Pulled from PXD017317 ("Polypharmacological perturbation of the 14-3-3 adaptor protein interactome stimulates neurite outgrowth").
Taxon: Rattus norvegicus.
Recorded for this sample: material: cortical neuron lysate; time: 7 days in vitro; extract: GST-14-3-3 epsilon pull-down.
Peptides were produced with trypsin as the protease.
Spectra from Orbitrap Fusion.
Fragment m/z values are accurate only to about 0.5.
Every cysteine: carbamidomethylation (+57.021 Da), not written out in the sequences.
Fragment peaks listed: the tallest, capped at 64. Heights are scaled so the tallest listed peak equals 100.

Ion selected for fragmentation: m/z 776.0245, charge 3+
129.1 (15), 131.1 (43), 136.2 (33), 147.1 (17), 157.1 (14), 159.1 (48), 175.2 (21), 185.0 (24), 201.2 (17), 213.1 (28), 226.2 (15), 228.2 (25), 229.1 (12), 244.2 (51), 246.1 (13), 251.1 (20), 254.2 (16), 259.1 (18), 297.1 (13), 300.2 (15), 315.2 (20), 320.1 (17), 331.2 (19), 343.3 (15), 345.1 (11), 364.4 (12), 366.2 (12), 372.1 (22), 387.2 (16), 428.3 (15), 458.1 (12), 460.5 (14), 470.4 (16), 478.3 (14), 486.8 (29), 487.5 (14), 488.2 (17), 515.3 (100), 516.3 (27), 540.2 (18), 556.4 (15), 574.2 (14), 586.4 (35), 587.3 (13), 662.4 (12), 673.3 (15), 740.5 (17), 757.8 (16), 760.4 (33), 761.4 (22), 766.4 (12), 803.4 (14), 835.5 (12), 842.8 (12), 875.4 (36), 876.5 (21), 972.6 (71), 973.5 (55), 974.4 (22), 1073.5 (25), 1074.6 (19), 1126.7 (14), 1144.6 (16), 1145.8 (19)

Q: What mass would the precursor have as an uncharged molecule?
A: (m/z − 1.00728) × 3 = 2325.052 Da.

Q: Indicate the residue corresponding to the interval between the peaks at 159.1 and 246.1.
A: The match is serine (S): gap 87.0, residue mass 87.0.

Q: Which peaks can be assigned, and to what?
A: y1-H2O+ 129.1; a2+ 131.1; immonium Y 136.2; y1+ 147.1; b2+ 159.1; y2-H2O+ 226.2; b3-H2O+ 228.2; y2+ 244.2; b3+ 246.1; b4-H2O+ 315.2; y3+ 331.2; y10++ 486.8; y5+ 515.3; y5+ isotope 516.3; y6+ 586.4; y6+ isotope 587.3; y7+ 673.3; y8+ 760.4; y9+ 875.4; y9+ isotope 876.5; y10+ 972.6; y10+ isotope 973.5; y11+ 1073.5; y11+ isotope 1074.6; y12+ 1144.6

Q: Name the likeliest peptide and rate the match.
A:
1. SASSYSDIEEIATPDSSAPSSPK (prob. 99%)